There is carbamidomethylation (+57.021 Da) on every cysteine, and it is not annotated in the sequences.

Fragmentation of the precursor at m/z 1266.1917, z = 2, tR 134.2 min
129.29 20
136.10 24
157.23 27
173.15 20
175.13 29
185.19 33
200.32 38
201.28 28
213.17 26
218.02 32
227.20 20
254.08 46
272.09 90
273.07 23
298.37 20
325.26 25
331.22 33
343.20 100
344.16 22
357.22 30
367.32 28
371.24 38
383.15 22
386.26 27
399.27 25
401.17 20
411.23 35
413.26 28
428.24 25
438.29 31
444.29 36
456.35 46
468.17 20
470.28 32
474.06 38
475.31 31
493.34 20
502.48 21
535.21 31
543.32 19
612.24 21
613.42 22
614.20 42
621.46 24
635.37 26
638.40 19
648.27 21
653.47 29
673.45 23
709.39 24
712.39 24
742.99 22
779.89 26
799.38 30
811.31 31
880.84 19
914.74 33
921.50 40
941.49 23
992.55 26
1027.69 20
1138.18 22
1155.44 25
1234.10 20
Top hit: AISIAPDFDYALVQIDGQAVILAK (50%) / AISLAPDFDYALVQIDGQAVILAK (50%)
Ions assigned for the first candidate: immonium Y (136.10) | a2 (157.23) | b2 (185.19) | y2 (218.02) | b3-H2O (254.08) | b3 (272.09) | y3 (331.22) | a4 (357.22) | b4-H2O (367.32) | a5 (428.24) | b5-H2O (438.29) | y4 (444.29) | b5 (456.35) | b6-H2O (535.21) | y5 (543.32) | y6 (614.20) | y8 (799.38) | y9 (914.74) | y10 (1027.69) | y11 (1155.44)

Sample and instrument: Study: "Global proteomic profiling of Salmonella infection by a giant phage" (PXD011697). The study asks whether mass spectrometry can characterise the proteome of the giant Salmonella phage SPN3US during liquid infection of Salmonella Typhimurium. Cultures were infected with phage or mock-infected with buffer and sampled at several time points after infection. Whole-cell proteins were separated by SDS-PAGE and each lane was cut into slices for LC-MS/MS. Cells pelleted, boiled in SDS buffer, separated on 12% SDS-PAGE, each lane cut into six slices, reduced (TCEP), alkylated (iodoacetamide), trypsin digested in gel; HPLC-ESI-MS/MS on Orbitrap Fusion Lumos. Sample conditions: organism: Salmonella enterica serovar Typhimurium; material: cells; medium: M9CA medium with glucose. Proteins were subjected to digestion with trypsin. The instrument was Orbitrap Fusion Lumos. MS2 resolution: low (0.5 m/z tolerance).